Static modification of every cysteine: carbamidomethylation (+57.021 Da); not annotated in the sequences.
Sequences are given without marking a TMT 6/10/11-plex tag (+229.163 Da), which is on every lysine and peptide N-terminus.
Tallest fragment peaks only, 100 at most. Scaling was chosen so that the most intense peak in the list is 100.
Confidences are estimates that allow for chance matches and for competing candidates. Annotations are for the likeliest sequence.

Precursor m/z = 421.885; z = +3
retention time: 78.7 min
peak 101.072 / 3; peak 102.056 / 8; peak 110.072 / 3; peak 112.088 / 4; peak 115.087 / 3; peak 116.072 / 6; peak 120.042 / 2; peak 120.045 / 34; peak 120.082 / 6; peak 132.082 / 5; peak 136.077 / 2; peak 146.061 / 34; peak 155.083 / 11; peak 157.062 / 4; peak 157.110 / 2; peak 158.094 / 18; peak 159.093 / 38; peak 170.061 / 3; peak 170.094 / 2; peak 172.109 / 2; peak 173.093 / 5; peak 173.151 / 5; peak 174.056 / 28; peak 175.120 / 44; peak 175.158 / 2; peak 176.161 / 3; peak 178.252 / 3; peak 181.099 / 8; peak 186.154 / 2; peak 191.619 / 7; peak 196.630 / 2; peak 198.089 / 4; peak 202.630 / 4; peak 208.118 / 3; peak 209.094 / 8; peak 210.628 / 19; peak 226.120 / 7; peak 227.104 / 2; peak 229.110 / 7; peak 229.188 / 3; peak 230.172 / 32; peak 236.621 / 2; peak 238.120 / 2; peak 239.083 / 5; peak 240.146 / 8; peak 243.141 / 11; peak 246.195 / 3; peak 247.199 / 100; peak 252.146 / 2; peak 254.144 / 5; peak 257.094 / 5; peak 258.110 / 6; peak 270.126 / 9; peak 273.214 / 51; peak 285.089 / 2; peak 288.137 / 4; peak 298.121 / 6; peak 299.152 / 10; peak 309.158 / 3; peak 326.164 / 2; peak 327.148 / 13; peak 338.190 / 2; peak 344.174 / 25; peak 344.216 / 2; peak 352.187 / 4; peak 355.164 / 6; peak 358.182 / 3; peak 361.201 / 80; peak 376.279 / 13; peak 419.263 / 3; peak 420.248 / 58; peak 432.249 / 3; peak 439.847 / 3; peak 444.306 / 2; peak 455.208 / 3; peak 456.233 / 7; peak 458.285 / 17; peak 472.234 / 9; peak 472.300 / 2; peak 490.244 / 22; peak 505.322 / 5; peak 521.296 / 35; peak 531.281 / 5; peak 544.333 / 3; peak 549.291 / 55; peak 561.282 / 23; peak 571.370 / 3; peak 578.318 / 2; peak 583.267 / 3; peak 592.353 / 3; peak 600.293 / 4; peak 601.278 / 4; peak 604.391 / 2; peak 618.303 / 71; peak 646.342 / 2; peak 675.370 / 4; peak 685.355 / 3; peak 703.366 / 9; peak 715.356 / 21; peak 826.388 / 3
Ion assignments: 175.120 y1+, 361.201 y2+, 490.244 y3+, 561.282 y4+, 618.303 y5+, 715.356 y6+, 358.182 y6++, 420.248 b1+, 549.291 b2+, 646.342 b3+, 703.366 b4+, 157.110 y1-H2O+, 158.094 y1-NH3+, 344.174 y2-NH3+, 472.234 y3-H2O+, 236.621 y3-H2O++, 600.293 y5-H2O+, 601.278 y5-NH3+, 826.388 y7-H2O+, 531.281 b2-H2O+, 685.355 b4-H2O+, 521.296 a2+, 675.370 a4+, 155.083 int PG, 209.094 int EP-H2O, 226.120 int PGA, 227.104 int EP, 258.110 int GAE, 355.164 int EPGA, 102.056 E immonium, 112.088 R-NH3 immonium, 159.093 W immonium, 230.172 intact tag
Candidates:
* W[Trp->Kynurenin]EPGAEWR: highly likely, 90%
Mods: oxidation to kynurenine on W1; Chemical formula: C55[13C]4H83N14[15N]O16; Protein: 4Fe-4S ferredoxin iron-sulfur binding domain protein (Dhaf_3360, B8G2M8); Residues: 76-83; Organism: Desulfitobacterium hafniense; Precursor neutral mass: 1262.633 Da; Order not fixed by the main ion series: none

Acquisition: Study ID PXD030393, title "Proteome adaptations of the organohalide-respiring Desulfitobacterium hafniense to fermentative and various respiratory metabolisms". The sample material stems from Desulfitobacterium hafniense DCB-2. Sample details: strain: DCB-2; material: cells; extract: OFF-Gel peptide fraction; fraction: 02. The sample was digested using trypsin. The fragmentation method was HCD, and the measurements were made on Orbitrap Fusion Lumos.